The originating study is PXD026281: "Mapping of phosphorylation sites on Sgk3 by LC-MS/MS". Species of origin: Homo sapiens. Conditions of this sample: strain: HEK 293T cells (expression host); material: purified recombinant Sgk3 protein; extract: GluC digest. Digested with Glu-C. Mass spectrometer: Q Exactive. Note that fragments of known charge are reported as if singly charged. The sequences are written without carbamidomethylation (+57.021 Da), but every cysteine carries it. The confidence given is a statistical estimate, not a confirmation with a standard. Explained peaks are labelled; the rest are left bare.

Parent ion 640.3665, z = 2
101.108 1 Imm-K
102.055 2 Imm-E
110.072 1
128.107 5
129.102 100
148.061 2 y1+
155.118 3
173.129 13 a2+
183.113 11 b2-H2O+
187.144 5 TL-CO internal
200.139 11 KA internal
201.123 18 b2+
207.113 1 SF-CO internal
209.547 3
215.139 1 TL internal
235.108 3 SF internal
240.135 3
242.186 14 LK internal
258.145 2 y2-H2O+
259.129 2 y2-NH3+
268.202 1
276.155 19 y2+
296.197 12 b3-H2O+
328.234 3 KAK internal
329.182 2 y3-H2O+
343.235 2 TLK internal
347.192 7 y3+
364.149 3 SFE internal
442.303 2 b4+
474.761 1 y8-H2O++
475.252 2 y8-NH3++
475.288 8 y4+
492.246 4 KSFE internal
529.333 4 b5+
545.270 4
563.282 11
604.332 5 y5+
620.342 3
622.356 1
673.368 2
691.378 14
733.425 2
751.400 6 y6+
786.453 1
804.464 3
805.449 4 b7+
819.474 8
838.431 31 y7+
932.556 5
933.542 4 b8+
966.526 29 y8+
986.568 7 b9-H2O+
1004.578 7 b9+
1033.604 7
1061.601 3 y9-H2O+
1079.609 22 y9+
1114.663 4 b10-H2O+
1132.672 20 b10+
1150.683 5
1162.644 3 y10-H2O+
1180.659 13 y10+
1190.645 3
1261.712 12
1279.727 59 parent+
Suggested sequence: VTLKSFEKAKE
Assignment confidence: 99%
Calculated mass: 1278.7184 Da
Error: +0.1 ppm
Cleavages seen: 10 of 10
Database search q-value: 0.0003
Protein: Peptidyl-prolyl cis-trans isomerase FKBP5 (FKBP5, Q13451)
Residues: 245-255
Taxon: Homo sapiens
Residues the ladder does not order: none